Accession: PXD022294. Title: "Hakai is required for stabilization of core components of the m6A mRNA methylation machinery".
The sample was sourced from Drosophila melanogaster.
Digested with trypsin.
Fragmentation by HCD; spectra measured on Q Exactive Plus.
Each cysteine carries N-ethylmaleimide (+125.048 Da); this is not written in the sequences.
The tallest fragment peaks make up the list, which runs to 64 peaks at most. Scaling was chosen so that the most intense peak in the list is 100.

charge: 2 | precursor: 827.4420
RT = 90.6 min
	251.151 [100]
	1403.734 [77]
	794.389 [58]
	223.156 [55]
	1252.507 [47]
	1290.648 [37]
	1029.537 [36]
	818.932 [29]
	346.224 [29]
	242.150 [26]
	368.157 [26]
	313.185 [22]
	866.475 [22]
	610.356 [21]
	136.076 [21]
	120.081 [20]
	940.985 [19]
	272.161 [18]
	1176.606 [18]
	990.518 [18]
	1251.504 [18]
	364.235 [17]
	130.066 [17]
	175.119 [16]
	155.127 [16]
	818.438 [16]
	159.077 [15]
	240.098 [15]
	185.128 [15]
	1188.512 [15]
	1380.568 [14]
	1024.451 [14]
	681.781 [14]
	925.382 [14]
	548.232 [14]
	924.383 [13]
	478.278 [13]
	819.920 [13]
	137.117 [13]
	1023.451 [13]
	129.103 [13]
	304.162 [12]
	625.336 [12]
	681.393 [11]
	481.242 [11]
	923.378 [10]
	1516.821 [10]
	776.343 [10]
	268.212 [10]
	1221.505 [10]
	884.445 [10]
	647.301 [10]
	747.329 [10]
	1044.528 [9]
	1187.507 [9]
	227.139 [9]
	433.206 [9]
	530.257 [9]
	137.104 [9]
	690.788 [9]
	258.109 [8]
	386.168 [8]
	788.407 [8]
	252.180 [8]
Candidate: HLLNFYANAPSIQR[+10.0083], probability 99%
PTMs: a heavy SILAC label on R14
Matched intensity: 50%
Bonds covered: 10 of 13
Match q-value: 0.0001
Protein: GH05406p (mRpS30, Q9VXP3)
Taxon: Drosophila melanogaster
Annotation: 185.128 -> y1, 313.185 -> y2, 610.356 -> y5, 681.393 -> y6, 866.475 -> y8, 1029.537 -> y9, 1176.606 -> y10, 1290.648 -> y11, 1403.734 -> y12, 1516.821 -> y13, 251.151 -> b2, 364.235 -> b3, 478.278 -> b4, 788.407 -> b6, 1044.528 -> b9, 346.224 -> b3-H2O, 223.156 -> a2, 818.438 -> precursor-H2O^2, 818.932 -> precursor-NH3^2, 242.150 -> IQ internal, 120.081 -> imm F, 136.076 -> imm Y